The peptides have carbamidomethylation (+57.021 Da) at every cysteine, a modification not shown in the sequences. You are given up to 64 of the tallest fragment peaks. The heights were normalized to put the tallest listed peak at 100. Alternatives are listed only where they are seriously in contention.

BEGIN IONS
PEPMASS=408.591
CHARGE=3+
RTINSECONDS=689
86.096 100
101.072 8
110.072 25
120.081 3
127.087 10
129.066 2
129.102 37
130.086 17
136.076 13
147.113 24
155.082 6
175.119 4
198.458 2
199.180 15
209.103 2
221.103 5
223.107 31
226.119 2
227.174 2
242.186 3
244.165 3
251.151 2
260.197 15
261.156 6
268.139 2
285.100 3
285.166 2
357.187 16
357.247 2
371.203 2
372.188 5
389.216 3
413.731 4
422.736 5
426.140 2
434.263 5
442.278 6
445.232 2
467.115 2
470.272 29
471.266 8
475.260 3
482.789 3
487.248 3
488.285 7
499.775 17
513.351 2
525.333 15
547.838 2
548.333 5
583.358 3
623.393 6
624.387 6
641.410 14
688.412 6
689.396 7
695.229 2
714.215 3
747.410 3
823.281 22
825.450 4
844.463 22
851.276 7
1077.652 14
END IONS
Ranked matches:
#1 RAELIQRPLK | 99%
Share of listed intensity explained: 55%
Bond coverage: 7 of 9
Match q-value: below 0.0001
Source protein: Beta-mannosidase B (SMACR_01576, A0A8S8ZWR7)
Location: 296-305
Measured neutral mass: 1222.751 Da
Order not fixed by the main ion series: R1-E3
Assignments:
- 86.096: imm. L/I
- 129.102: y1-H2O
- 470.272: b4
- 147.113: y1
- 130.086: y1-NH3
- 357.187: b3
- 260.197: y2
- 525.333: y9-H2O(2+)
- 199.180: internal LI-CO
- 641.410: y5
- 1077.652: b9
- 101.072: imm. Q
- 624.387: y5-NH3
- 442.278: a4
- 434.263: b7(2+)
- 242.186: y2-H2O
- 482.789: b8(2+)
- 583.358: b5
- 285.166: internal QR
- 227.174: internal LI
- 357.247: y3
- 513.351: y4

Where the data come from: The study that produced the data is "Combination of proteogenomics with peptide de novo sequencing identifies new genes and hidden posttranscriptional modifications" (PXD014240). The biological source of the sample is Sordaria macrospora. Experimental condition: strain: R19027 (wild type); genotype: wild type; genome: PRJNA391581; material: mycelium; time: 7 days; medium: BMM liquid medium; method: trypsin digestion, pH 8. The enzyme used for digestion was trypsin.